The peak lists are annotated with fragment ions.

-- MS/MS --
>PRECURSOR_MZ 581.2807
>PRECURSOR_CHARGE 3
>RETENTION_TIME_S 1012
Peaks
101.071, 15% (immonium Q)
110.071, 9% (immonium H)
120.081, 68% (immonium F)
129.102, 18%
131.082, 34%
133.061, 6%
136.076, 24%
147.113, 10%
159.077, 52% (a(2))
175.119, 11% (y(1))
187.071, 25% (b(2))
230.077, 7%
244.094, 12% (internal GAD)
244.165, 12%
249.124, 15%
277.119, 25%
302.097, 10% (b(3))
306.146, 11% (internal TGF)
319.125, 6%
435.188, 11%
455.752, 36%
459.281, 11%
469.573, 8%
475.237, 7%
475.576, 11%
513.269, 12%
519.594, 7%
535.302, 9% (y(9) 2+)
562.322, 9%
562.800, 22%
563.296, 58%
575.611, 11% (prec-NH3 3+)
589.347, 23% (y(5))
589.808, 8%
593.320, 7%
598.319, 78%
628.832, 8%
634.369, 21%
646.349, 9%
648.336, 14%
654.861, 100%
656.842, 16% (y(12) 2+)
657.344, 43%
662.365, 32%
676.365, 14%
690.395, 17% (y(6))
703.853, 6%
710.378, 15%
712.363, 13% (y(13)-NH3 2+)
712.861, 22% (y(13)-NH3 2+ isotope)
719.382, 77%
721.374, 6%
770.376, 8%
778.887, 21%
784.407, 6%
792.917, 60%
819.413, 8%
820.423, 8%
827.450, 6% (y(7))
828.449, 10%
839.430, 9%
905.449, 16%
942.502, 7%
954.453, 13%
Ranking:
#1 DADQGADKNHTGFLPR: 99%
Mods: none; Chemical formula: C73H112N24O26; Calculated mass: 1740.8180 Da; Precursor error: +1.3 ppm; Cleavages seen: 8 of 15; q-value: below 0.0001

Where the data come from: Species listed for the study: Cellulophaga lytica and Pseudosulfitobacter pseudonitzschiae. Sample details: material: cells from agar colonies; medium: RMAR agar (1.2% agar). Protein digestion was performed with trypsin. Fragmentation was carried out by HCD, with Orbitrap Exploris 480 as the instrument.